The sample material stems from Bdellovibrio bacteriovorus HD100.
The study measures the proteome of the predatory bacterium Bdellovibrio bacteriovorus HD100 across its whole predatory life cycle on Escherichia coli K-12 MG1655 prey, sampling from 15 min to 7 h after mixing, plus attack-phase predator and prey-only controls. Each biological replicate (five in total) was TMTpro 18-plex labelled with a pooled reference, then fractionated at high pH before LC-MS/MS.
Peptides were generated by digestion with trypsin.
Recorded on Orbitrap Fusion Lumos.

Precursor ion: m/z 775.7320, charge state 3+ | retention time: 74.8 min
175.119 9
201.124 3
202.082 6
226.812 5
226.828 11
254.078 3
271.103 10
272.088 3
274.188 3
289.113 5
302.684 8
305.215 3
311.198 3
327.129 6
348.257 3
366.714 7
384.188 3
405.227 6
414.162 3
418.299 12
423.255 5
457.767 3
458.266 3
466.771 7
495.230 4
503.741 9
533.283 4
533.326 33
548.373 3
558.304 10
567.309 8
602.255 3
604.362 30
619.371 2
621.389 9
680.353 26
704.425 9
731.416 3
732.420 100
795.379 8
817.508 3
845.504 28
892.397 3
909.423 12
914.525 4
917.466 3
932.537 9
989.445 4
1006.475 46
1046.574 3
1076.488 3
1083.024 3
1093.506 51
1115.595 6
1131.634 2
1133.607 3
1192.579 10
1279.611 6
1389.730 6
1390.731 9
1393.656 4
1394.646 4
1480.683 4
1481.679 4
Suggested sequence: [+304.2071]-IDAQISNSVSPNDFQMVR (very strong)
PTMs: a TMTpro tag on the N-terminus; Matched intensity: 80%; From protein: Uncharacterized protein (Bd2680, Q6MJT8); Location: 593-610; Taxon: Bdellovibrio bacteriovorus; Neutral mass: 2324.174 Da
Annotated peaks: 732.420 is b4; 1093.506 is y9; 1006.475 is y8; 533.326 is b2; 604.362 is b3; 845.504 is b5; 680.353 is y5; 418.299 is b1; 909.423 is y7; 1192.579 is y10; 271.103 is internal SNS-18; 503.741 is y8^2; 175.119 is y1; 704.425 is a4; 932.537 is b6; 795.379 is y6; 1279.611 is y11; 1115.595 is b8-18; 405.227 is y3; 202.082 is internal SN; 327.129 is internal PND; 289.113 is internal SNS; 989.445 is y8-17; 1393.656 is y12; 1481.679 is y13 isotope; 914.525 is b6-18; 533.283 is y4; 495.230 is y8-17^2; 1480.683 is y13; 305.215 is whole tag; 1076.488 is y9-17; 817.508 is a5; 1046.574 is b7; 274.188 is y2; 1133.607 is b8; 414.162 is internal SPND; 602.255 is internal PNDFQ; 201.124 is internal IS; 892.397 is y7-17